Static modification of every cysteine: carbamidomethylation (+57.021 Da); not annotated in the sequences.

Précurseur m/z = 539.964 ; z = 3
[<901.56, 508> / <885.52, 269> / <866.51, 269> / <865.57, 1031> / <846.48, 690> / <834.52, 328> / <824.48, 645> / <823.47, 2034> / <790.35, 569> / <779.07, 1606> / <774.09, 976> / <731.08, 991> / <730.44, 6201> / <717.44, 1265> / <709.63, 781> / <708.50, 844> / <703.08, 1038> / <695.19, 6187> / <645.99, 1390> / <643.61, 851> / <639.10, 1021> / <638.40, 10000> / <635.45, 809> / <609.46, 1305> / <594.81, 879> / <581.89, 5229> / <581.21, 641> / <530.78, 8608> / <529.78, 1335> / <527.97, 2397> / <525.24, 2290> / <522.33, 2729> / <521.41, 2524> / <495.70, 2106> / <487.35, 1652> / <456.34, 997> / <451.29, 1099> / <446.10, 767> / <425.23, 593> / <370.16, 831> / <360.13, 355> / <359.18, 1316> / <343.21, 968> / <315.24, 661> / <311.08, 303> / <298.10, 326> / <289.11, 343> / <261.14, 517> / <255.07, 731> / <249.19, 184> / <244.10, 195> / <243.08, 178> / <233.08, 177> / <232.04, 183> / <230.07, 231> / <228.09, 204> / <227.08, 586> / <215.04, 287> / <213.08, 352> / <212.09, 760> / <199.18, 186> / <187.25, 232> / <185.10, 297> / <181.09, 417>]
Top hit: ASALIDR(+6)PAPYFER(+6), very high, 99%
Modified residues: a heavy SILAC label on R7 and a heavy SILAC label on R14 | Explained intensity: 44% | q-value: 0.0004 | Protein match: Band 4.1-like protein 3 (EPB41L3, Q9Y2J2) | Protein positions: 419-432 | Species: Homo sapiens | Precursor neutral mass: 1616.870 Da | Order taken from the database: D6-R7, P8-A9, P10-E13
Marked peaks: 181.09 y1, 212.09 b3-18, 230.07 b3, 343.21 b4, 451.29 b9^2, 456.34 b5, 487.35 y12^3, 581.89 y9^2, 638.40 y10^2, 645.99 b12-18^2, 695.19 y11^2, 717.44 y5, 730.44 y12^2, 774.09 y13^2, 885.52 y7, 901.56 b9

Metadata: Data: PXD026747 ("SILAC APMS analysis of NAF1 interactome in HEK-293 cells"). The sample analysed here came from Homo sapiens. Sample conditions: strain: Flp-In T-REx 293; material: cells; time: 3 h induction. Proteolysis was carried out with trypsin. Tandem mass spectra were obtained on LTQ Orbitrap Elite. Expect fragment mass errors of up to 0.5 m/z.